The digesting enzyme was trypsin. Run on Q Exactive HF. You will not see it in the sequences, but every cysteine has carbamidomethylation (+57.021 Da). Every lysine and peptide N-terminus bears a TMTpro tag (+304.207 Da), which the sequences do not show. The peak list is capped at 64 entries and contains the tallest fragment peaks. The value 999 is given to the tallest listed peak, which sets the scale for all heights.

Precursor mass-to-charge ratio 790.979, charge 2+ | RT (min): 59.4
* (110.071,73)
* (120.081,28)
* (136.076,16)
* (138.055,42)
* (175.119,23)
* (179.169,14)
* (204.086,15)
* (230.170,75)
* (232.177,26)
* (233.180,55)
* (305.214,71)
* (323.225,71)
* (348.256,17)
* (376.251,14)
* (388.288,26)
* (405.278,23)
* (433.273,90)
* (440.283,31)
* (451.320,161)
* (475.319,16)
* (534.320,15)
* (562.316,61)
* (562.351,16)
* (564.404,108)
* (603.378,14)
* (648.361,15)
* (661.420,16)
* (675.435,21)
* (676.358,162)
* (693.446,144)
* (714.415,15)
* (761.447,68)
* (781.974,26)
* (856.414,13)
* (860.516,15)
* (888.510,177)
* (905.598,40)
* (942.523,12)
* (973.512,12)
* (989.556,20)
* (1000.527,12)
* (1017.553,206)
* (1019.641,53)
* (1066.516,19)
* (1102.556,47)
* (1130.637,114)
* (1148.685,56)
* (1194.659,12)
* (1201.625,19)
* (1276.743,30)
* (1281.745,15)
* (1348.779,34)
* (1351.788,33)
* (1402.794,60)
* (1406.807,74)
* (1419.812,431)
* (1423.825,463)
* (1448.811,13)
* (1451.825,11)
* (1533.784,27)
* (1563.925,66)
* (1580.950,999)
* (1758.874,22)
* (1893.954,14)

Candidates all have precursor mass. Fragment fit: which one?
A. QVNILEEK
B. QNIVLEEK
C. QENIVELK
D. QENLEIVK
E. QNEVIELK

Answer: C

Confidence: near certain
Assigned peaks: 305.21 -> intact tag, 405.28 -> a1+, 433.27 -> b1+, 451.32 -> y1+, 534.32 -> a2+, 562.32 -> b2+, 564.40 -> y2+, 648.36 -> a3+, 675.44 -> y3-H2O+, 676.36 -> b3+, 693.45 -> y3+, 781.97 -> p-H2O++, 860.52 -> a5+, 888.51 -> b5+, 905.60 -> y5+, 989.56 -> a6+, 1000.53 -> b6-NH3+, 1017.55 -> b6+, 1019.64 -> y6+, 1130.64 -> b7+, 1148.69 -> y7+, 1580.95 -> p+